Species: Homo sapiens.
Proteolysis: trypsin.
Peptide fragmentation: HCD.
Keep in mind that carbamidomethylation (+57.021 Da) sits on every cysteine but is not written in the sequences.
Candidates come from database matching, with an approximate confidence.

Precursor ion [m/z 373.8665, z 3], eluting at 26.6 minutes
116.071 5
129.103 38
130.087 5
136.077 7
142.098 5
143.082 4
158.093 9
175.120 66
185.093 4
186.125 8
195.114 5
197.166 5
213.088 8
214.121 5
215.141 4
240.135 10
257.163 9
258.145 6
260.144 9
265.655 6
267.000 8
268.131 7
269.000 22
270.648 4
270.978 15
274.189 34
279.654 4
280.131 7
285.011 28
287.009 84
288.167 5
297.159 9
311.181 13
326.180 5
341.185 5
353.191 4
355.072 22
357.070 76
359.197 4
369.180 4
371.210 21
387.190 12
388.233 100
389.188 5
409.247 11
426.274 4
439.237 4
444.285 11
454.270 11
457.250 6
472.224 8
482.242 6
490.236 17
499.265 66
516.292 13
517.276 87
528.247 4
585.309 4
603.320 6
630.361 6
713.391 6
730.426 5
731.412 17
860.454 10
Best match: MKETLQ(deam)NVR (prob. 98%)
Bond coverage: 7 of 8
Protein: Spartin (SPART, Q8N0X7)
Position in protein: 81-89
Observed mass: 1118.578 Da
Residues whose order the peaks leave open: M1-K2
Peaks accounted for: {"y1-NH3": 158.093, "y1": 175.120, "internal NV-CO": 186.125, "internal NV": 214.121, "internal TL": 215.141, "internal KE-H2O": 240.135, "y2-NH3": 257.163, "internal KE": 258.145, "b2": 260.144, "y2": 274.189, "internal KET-H2O": 341.185, "internal KET": 359.197, "y3-NH3": 371.210, "y3": 388.233, "b3": 389.188, "b4-H2O": 472.224, "b4": 490.236, "y4-H2O": 499.265, "y4": 517.276, "b5-H2O": 585.309, "b5": 603.320, "y5": 630.361, "y6": 731.412, "y7": 860.454}